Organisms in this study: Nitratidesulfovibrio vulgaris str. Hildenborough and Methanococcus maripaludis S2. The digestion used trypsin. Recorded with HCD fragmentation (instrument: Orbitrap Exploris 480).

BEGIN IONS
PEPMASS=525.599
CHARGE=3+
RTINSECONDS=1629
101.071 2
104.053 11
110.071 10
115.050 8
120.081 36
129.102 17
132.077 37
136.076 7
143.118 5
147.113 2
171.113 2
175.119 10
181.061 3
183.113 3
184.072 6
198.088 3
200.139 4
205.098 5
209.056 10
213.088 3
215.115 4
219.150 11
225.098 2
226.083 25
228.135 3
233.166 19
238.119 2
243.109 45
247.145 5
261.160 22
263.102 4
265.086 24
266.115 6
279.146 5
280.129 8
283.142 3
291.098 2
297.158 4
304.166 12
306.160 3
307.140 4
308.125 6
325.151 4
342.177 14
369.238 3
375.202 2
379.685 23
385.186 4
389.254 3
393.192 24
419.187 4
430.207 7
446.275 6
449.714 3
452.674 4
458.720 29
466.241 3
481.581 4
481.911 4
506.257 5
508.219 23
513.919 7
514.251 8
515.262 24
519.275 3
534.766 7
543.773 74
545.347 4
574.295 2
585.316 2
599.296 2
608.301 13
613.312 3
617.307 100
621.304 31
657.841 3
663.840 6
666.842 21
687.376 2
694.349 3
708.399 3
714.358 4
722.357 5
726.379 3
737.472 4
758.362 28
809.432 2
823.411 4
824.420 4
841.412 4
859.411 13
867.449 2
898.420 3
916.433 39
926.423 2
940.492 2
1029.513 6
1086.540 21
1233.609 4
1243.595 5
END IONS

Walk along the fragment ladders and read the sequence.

For the precursor at m/z 525.599 in charge state 3+, the neutral mass is 1573.775 Da.

y fragments, read from the C-terminus, starting with one water and one proton (19.018):
y1 175.119: +156.101 = R
y2 306.160: +131.041 = M
y3 393.192: +87.032 = S
y4 508.219: +115.027 = D
y5 621.304: +113.085 = L/I
y6 758.362: +137.058 = H
y7 859.411: +101.049 = T
y8 916.433: +57.022 = G
y9 1029.513: +113.080 = L/I
y10 1086.540: +57.027 = G
y11 1233.609: +147.069 = F
Delta (MH+ - last y): 341.17 = a gap, left open

b series, N-terminal end first, starting from the mass of a proton (1.007):
b2 243.109: +242.102 = a gap that fits N + Q (order open)
b3 342.177: +99.068 = V

Together the steps give [242.102]VFGLGTHLDSMR, with each open stretch written as its mass. Any L could be I.

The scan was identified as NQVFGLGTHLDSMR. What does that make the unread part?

NQ accounts for the 242.102 gap (calc. 242.102).
Whole peptide: calculated 1573.767 Da, measured 1573.775.

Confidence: 0.99
Assigned peaks: 175.119 [y1]; 306.160 [y2]; 393.192 [y3]; 508.219 [y4]; 621.304 [y5]; 758.362 [y6]; 379.685 [y6^2]; 859.411 [y7]; 430.207 [y7^2]; 916.433 [y8]; 458.720 [y8^2]; 1029.513 [y9]; 515.262 [y9^2]; 1086.540 [y10]; 543.773 [y10^2]; 1233.609 [y11]; 617.307 [y11^2]; 666.842 [y12^2]; 243.109 [b2]; 342.177 [b3]; 898.420 [y8-H2O]; 449.714 [y8-H2O^2]; 506.257 [y9-H2O^2]; 534.766 [y10-H2O^2]; 608.301 [y11-H2O^2]; 657.841 [y12-H2O^2]; 722.357 [y13-NH3^2]; 225.098 [b2-H2O]; 226.083 [b2-NH3]; 325.151 [b3-NH3]; 215.115 [a2]; 143.118 [internal-GL-CO]; 171.113 [internal-GL]; 200.139 [internal-QV-CO]; 205.098 [internal-FG]; 219.150 [internal-VF-CO]; 228.135 [internal-QV]; 247.145 [internal-VF]; 304.166 [internal-VFG]; 375.202 [internal-QVF]; 101.071 [Imm-Q]; 104.053 [Imm-M]; 110.071 [Imm-H]; 120.081 [Imm-F]